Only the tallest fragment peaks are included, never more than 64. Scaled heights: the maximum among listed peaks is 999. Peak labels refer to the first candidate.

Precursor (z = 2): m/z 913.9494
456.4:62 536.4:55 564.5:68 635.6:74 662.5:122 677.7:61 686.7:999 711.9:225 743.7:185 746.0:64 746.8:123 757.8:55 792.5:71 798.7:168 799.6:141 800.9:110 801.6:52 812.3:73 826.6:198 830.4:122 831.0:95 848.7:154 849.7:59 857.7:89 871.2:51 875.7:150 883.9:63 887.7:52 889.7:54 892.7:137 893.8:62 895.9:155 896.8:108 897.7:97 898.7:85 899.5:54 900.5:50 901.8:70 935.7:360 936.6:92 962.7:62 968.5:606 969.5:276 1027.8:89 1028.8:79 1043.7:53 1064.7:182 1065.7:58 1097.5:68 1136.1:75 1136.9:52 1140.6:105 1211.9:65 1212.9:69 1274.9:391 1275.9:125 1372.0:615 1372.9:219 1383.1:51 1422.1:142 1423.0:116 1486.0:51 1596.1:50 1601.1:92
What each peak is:
b4 456.4
b5-NH3 536.4
y6 662.5
y12++ 686.7
y13++ 743.7
b7-NH3 746.8
y14++ 800.9
y7 848.7
y7 13C 849.7
y15++ 857.7
b8-NH3 875.7
b8 892.7
b8 13C 893.8
y8 935.7
y8 13C 936.6
b9-NH3 962.7
y9 1064.7
y9 13C 1065.7
y11 1274.9
y11 13C 1275.9
y12 1372.0
y12 13C 1372.9
y13 1486.0
b14 1596.1
y14 1601.1
Peptide call: IIDNPPLESWSDLDGR
Estimated probability: 99%
Mods: none | Precursor error: -0.2 ppm | Cleavages seen: 10 of 15 | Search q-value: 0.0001 | Neutral mass: 1825.884 Da

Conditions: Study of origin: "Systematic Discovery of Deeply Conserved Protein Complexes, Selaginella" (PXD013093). organism=Selaginella moellendorffii. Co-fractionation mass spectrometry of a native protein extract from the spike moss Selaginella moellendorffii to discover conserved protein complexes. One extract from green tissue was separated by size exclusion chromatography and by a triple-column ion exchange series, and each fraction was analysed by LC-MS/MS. Experimental condition: run type: fraction series; material: green tissue; extract: native protein extract, size exclusion chromatography; fraction: SEC fraction 26. Digestion of the proteins employed trypsin. Instrument = Orbitrap Fusion Lumos. Fragment m/z values are accurate only to about 0.5.